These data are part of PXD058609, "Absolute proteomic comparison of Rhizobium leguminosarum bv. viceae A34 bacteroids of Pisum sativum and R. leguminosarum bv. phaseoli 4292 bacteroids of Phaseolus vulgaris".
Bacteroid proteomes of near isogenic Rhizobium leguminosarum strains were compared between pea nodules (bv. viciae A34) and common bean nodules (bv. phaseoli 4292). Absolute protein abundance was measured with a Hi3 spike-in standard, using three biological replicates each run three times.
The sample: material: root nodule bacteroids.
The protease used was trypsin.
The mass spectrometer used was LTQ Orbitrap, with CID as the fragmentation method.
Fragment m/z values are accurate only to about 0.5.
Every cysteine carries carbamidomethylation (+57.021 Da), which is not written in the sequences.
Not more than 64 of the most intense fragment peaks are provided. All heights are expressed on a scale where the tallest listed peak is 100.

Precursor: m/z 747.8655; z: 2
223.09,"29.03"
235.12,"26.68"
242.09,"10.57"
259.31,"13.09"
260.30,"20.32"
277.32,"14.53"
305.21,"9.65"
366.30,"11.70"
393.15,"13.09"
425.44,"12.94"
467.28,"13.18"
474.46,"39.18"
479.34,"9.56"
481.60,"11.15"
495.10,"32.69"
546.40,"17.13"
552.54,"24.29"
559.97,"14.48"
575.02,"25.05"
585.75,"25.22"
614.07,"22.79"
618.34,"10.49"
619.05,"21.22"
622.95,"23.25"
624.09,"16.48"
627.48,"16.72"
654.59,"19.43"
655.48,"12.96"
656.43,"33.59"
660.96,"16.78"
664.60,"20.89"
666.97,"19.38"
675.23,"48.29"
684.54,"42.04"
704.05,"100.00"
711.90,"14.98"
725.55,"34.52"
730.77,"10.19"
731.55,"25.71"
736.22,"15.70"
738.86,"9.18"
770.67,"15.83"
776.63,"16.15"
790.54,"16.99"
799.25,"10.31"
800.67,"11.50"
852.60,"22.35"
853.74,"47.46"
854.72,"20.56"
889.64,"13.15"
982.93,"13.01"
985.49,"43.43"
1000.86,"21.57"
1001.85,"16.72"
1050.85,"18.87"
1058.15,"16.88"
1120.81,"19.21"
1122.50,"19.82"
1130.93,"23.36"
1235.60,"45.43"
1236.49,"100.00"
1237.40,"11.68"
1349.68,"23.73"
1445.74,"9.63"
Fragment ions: [(260.30, "y2"), (654.59, "y6"), (725.55, "y7"), (853.74, "y8"), (1000.86, "y9"), (622.95, "y11(2+)"), (366.30, "b3"), (495.10, "b4"), (1120.81, "b10"), (1235.60, "b11"), (675.23, "b12(2+)"), (223.09, "a2"), (467.28, "a4"), (738.86, "precursor-18(2+)"), (854.72, "y8 isotope"), (1001.85, "y9 isotope")]
Candidate: SYDEFKAAHADLK
Assignment confidence: 99%
Calculated mass: 1493.7151 Da
Explained intensity: 28%
Bonds covered: 9 of 12
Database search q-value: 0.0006
Precursor neutral mass: 1493.716 Da
Order not shown by the fragments: S1-Y2, A8-A10